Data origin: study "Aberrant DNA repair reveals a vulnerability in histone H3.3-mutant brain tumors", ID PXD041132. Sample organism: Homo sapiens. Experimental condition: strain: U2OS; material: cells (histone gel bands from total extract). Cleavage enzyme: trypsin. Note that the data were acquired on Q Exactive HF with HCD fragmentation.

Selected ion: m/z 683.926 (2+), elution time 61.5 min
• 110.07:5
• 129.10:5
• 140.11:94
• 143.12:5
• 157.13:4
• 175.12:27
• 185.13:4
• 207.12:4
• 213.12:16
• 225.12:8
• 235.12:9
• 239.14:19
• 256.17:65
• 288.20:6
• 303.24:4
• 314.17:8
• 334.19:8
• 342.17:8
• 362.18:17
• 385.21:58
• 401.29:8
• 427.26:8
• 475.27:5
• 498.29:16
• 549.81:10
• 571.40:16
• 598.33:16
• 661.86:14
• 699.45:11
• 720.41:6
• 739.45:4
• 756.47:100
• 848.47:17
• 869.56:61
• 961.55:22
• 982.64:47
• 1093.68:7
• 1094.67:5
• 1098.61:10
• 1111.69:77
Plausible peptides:
1. AK(prop)ELLGQGLLLR | very likely, 90%
Chemical formula: C62H111N17O17
Backbone bonds with an ion: 9 of 11
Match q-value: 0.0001
Observed mass: 1365.837 Da
Stretches of unproven order: A1-K2, G8-L9
Identified fragments:
- y1, 175.12
- b2-NH3, 239.14
- b2, 256.17
- y2, 288.20
- K(prop)E internal, 314.17
- b3, 385.21
- y3, 401.29
- K(prop)EL internal, 427.26
- b9-NH3(2+), 475.27
- b4, 498.29
- y5, 571.40
- y6, 699.45
- y7-NH3, 739.45
- y7, 756.47
- y8, 869.56
- y9, 982.64
- y10-H2O, 1093.68
- y10-NH3, 1094.67
- y10, 1111.69